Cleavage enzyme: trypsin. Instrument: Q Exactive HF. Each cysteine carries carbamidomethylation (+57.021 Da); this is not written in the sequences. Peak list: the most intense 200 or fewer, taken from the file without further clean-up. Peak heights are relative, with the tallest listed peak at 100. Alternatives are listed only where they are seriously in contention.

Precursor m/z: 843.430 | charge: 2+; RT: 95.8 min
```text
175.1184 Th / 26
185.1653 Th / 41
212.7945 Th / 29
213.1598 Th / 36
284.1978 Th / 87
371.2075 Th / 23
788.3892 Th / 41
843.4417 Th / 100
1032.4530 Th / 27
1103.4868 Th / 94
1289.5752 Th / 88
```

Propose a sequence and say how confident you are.
IVALWAEDAAELNDR
Match confidence: 99%

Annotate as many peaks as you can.
175.1184 y1
185.1653 a2
213.1598 b2
284.1978 b3
371.2075 internal ALW
788.3892 y7
1032.4530 y9
1103.4868 y10
1289.5752 y11

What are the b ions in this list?
b2 and b3.

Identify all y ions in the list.
y1, y7, y9, y10 and y11.